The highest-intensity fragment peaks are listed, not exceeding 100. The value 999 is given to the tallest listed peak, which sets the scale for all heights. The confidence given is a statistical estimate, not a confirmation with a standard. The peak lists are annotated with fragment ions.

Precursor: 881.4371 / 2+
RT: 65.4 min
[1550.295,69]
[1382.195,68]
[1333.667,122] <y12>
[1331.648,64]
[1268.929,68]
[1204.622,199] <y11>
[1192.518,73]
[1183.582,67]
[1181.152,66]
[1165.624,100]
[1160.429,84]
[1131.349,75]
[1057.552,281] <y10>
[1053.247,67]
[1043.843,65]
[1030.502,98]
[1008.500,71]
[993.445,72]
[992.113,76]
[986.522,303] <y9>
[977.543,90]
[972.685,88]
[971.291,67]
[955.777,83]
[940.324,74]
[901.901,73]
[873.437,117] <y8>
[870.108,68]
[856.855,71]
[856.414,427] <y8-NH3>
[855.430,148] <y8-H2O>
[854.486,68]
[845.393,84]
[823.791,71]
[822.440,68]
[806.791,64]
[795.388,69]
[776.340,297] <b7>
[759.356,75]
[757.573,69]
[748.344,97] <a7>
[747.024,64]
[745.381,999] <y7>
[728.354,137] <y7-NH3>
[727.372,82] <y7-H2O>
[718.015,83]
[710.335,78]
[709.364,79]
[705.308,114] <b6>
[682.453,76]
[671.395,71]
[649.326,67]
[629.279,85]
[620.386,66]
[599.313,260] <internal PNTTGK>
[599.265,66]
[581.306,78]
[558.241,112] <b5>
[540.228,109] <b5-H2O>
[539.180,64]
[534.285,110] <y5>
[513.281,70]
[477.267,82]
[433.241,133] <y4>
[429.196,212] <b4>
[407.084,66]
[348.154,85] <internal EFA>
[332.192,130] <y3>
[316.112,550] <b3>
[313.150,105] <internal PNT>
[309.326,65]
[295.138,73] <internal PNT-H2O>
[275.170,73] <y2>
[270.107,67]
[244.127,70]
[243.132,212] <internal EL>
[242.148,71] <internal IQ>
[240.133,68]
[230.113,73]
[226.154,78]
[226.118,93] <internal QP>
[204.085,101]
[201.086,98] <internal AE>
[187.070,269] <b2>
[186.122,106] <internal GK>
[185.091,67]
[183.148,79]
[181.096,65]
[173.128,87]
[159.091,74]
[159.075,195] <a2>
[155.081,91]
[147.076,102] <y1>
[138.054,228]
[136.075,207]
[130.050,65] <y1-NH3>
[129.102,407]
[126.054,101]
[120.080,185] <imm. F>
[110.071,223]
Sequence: DAELEFAIQPNTTGKQ, 0.99
Modified residues: none
Elemental formula: C76H120N20O28
Theoretical neutral mass: 1760.8581 Da
Bonds covered: 13 of 15
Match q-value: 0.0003

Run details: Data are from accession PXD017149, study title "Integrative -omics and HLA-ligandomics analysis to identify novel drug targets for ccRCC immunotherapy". Taxon: Homo sapiens. Sample conditions: material: tumor tissue; clinical group: clear cell renal cell carcinoma; extract: HLA class II peptides (Tü39 and L243 immunoprecipitation). Undigested sample; no protease applied. Instrument: LTQ Orbitrap; fragmentation: HCD.